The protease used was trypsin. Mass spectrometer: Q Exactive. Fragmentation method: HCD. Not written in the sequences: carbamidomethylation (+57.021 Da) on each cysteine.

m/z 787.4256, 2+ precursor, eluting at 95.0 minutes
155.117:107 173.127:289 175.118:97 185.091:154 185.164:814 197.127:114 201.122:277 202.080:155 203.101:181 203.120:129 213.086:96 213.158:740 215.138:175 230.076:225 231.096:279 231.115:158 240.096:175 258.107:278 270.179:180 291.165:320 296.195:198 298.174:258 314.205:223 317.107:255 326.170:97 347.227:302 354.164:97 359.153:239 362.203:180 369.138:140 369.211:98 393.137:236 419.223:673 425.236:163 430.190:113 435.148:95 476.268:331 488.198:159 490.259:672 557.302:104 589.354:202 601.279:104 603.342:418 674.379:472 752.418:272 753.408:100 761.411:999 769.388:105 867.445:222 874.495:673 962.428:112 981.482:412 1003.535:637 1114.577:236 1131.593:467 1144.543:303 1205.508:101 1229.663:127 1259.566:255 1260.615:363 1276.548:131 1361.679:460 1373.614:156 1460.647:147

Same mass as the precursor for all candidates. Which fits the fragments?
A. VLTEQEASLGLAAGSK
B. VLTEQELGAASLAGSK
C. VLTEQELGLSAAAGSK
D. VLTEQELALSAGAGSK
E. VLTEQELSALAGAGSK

E; VLTEQELSALAGAGSK.

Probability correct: 0.99
Peak annotations: 173.127 int. LS-CO | 185.164 a2 | 197.127 int. LT-H2O | 201.122 int. LS | 203.101 int. TE-CO | 213.086 int. TE-H2O | 213.158 b2 | 215.138 int. LT | 231.096 int. TE | 240.096 int. EQ-H2O | 258.107 int. EQ | 291.165 y3 | 296.195 b3-H2O | 314.205 b3 | 359.153 int. TEQ | 362.203 y4 | 419.223 y5 | 425.236 b4-H2O | 488.198 int. TEQE | 490.259 y6 | 603.342 y7 | 674.379 y8 | 761.411 y9 | 874.495 y10 | 1003.535 y11 | 1114.577 y12-NH3 | 1131.593 y12 | 1361.679 y14